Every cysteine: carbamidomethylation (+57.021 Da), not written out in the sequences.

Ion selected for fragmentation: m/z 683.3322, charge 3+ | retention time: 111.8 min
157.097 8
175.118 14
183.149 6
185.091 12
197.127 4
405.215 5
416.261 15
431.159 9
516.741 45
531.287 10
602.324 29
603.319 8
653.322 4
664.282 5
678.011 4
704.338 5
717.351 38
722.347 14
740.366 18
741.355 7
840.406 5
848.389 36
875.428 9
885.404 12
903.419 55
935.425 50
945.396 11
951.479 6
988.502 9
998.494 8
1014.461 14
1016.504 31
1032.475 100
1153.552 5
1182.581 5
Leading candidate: KFETFSYLPSMDADQIR
Reliability: very high, 99%
PTMs: none | Elemental formula: C92H138N22O29S | Calculated monoisotopic mass: 2046.9721 Da | Precursor mass error: +1.3 ppm | Backbone bonds with an ion: 12 of 16 | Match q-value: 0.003
What each peak is: 175.118 -> y1 | 416.261 -> y3 | 531.287 -> y4 | 602.324 -> y5 | 717.351 -> y6 | 848.389 -> y7 | 935.425 -> y8 | 1032.475 -> y9 | 516.741 -> y9++ | 405.215 -> b3 | 653.322 -> b5 | 740.366 -> b6 | 903.419 -> b7 | 1016.504 -> b8 | 1014.461 -> y9-H2O | 722.347 -> b6-H2O | 885.404 -> b7-H2O | 998.494 -> b8-H2O | 1182.581 -> b10-H2O | 875.428 -> a7 | 157.097 -> int. PS-CO | 185.091 -> int. PS | 431.159 -> int. PSMD

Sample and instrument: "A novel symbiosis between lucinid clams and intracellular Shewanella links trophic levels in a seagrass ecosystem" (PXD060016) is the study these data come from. The sample: organism: Loripes orbiculatus with symbionts (Candidatus Thiodiazotropha taylori, Shewanella sp.); material: gill tissue; setting: intertidal seagrass sediment. The protease used was trypsin. Fragmentation: HCD; instrument: Q Exactive HF.